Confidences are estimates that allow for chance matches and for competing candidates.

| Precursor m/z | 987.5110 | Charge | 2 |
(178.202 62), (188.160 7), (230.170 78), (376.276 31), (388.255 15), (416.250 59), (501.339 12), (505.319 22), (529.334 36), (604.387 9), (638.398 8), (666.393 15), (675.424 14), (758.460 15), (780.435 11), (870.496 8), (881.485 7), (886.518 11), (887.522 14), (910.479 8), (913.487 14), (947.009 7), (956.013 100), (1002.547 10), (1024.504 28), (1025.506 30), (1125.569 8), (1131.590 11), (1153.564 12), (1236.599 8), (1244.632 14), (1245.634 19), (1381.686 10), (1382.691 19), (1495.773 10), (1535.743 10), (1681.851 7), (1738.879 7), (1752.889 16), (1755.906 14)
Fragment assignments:
y1 376.276
y2 505.319
y3 604.387
y4 675.424
b1 416.250
b2 529.334
b3 666.393
b4 780.435
b6 1024.504
y5-CH4SO 758.460
y6-CH4SO 886.518
y9-CH4SO 1244.632
y10-CH4SO 1381.686
a1 388.255
a2 501.339
a3 638.398
intact tag 230.170
b6 M+1 1025.506
y9-CH4SO M+1 1245.634
Shortlist:
- (tmt)-WLHNEDQM(ox)AVEK(tmt) [near certain, 99%]
PTMs: a TMT 6/10/11-plex tag on the N-terminus, oxidation on M8 and a TMT 6/10/11-plex tag on K12
Share of listed intensity explained: 55%
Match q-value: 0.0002
Protein match: Transaldolase (Taldo1, Q93092)
Organism: Mus musculus
Precursor neutral mass: 1973.007 Da
Residues whose order the peaks leave open: E5-D6, Q7-M8

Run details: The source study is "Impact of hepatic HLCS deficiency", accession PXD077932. Sample from Mus musculus. Sample details: run type: fraction series; material: liver; genotype: Hlcs floxed; time: 24 h fasted; tmt mix: eGFP-injected control and iCre-injected Hlcs liver knockout; fraction: 2. Protein digestion was performed with trypsin. Peptides were fragmented with HCD and the spectra were recorded on Orbitrap Fusion Lumos.